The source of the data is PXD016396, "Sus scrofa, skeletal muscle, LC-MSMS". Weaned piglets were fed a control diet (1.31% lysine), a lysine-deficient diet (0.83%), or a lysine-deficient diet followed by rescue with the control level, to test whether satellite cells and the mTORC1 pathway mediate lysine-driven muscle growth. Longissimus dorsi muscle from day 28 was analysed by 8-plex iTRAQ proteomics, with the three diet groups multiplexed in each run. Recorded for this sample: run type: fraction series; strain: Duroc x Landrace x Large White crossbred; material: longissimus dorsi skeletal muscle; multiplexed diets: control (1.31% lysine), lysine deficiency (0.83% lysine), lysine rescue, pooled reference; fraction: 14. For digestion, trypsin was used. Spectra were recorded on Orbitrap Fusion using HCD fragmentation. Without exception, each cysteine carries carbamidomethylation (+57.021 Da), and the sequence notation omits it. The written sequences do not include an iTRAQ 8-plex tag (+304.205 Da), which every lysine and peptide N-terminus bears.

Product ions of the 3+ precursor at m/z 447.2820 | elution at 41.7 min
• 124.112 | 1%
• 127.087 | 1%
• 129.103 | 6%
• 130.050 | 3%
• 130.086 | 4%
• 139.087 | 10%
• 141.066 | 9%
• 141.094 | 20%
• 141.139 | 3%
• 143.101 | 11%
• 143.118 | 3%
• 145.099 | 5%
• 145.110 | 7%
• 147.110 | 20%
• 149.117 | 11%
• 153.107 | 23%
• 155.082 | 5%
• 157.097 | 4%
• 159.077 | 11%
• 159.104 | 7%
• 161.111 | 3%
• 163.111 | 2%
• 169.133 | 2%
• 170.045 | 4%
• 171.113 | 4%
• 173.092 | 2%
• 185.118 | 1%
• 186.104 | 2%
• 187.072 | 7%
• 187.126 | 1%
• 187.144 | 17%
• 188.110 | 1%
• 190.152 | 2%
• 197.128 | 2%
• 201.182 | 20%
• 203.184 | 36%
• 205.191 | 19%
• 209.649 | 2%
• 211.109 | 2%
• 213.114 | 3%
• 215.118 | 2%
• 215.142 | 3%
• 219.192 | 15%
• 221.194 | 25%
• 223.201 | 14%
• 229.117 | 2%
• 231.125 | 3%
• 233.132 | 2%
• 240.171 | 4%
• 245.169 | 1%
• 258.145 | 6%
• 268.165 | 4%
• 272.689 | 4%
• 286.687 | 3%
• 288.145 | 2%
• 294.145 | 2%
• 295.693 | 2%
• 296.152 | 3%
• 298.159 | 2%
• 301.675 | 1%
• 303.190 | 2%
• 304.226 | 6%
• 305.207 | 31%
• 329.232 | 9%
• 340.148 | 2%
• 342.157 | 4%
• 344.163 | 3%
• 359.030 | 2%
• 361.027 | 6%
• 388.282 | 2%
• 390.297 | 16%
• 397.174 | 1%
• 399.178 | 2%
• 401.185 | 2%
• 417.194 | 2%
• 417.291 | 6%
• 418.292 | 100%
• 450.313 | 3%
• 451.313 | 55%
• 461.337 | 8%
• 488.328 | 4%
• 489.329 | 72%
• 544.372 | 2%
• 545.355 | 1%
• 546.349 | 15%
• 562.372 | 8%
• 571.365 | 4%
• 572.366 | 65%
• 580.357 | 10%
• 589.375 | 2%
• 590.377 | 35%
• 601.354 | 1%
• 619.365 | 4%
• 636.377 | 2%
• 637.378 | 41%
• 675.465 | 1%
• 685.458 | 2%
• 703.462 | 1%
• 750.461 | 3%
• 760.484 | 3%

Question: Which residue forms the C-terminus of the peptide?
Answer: Lysine, written K.

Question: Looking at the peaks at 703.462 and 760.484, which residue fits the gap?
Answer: The spacing comes out at 57.022. That corresponds to glycine (G), residue mass 57.021.

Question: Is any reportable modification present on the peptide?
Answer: No reportable modification.

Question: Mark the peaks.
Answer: {"451.313": "y1 +K", "580.357": "y2 +E", "637.378": "y3 +G", "750.461": "y4 +L", "418.292": "b1 +L", "489.329": "b2 +A", "590.377": "b3 +T", "703.462": "b4 +L", "760.484": "b5 +G", "619.365": "y3-H2O", "572.366": "b3-H2O", "685.458": "b4-H2O", "390.297": "a1", "461.337": "a2", "675.465": "a4", "143.118": "int. LG-CO", "155.082": "int. AT-H2O", "159.077": "int. GE-CO", "171.113": "int. LG", "173.092": "int. AT", "187.072": "int. GE"}

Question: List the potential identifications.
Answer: LATLGEK
Reliability: secure
Next best: none close

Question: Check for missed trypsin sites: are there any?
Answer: Zero missed sites.

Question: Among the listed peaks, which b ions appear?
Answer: b1, b2, b3, b4 and b5.

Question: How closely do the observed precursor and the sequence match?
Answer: Theoretical m/z = 447.2850, thus error = -6.7 ppm.

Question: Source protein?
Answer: Myosin light chain 4 (MYL4, F1RRT2), residues 159 to 165; number of other genes with the same peptide: 26.